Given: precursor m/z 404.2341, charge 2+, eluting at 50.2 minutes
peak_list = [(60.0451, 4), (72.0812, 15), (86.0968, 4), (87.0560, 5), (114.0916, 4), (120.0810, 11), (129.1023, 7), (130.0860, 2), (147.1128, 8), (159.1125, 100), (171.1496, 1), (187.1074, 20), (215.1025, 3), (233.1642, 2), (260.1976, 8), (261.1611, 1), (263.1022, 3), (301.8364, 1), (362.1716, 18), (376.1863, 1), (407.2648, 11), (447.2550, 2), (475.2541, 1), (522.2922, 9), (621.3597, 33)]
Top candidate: SVVDFLK
Assignment confidence: 99%
Error: -0.2 ppm; Intensity explained: 95%; Cleavages seen: 5 of 6; Organism: Sordaria macrospora; Order not fixed by the main ion series: S1-V2
Peaks accounted for: 60.0451 = a1+, 72.0812 = Imm-V, 86.0968 = Imm-L/I, 120.0810 = Imm-F, 129.1023 = y1-H2O+, 130.0860 = y1-NH3+, 147.1128 = y1+, 159.1125 = a2+, 187.1074 = b2+, 215.1025 = int VD, 233.1642 = int FL-CO, 260.1976 = y2+, 261.1611 = int FL, 263.1022 = int DF, 362.1716 = int VDF, 376.1863 = int DFL, 407.2648 = y3+, 475.2541 = int VDFL, 522.2922 = y4+, 621.3597 = y5+

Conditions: Taxon: Sordaria macrospora. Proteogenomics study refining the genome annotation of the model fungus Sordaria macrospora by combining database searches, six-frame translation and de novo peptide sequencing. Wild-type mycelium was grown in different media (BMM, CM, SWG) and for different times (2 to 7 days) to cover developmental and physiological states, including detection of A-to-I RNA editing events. Experimental condition: strain: R19027 (wild type); genotype: wild type; genome: PRJNA391581; material: mycelium; time: 7 days; medium: BMM liquid medium; method: trypsin digestion, pH 8. The peptides result from digestion with trypsin.